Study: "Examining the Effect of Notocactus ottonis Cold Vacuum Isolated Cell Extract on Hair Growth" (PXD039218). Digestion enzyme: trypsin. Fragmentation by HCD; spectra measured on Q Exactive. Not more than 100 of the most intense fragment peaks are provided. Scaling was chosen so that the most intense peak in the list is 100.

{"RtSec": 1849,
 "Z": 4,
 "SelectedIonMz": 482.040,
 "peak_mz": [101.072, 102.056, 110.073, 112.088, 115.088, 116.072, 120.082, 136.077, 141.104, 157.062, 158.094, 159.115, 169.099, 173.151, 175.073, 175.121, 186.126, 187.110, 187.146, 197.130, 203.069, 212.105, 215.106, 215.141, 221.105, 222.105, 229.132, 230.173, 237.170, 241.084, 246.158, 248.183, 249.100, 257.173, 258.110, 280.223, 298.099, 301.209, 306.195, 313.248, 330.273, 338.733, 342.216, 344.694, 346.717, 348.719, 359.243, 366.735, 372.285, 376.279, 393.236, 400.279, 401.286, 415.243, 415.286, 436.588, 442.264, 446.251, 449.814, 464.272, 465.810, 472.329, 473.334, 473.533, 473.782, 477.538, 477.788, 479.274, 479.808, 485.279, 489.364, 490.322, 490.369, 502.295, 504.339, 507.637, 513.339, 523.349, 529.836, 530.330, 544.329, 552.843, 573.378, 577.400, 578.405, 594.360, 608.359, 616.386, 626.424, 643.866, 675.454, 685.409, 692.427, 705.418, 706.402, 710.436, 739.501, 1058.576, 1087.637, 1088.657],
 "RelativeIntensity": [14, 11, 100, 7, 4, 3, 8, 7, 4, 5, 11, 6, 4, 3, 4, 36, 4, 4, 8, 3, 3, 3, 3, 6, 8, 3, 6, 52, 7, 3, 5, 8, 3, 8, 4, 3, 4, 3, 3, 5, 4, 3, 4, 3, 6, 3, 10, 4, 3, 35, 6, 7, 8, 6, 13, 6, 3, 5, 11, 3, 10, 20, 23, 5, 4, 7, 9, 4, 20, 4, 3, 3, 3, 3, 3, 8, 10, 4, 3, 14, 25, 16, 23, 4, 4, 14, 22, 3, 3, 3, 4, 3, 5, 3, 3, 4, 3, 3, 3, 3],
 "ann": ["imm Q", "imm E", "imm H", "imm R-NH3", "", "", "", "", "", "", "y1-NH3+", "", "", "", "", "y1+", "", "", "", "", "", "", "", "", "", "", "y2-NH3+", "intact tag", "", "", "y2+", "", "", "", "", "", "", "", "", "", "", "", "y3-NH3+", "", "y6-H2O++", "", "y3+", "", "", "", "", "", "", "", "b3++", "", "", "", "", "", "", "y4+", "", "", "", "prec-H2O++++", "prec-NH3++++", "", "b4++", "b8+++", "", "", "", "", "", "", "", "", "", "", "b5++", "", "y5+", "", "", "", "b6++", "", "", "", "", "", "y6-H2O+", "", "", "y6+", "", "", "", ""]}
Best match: [TMT6plex]-K[TMT6plex]LEEEQHTLLAR
Match confidence: confident, 99%
Modifications: a TMT 6/10/11-plex tag on the N-terminus and a TMT 6/10/11-plex tag on K1; Monoisotopic mass: 1924.1148 Da; Order taken from the database: K1-E3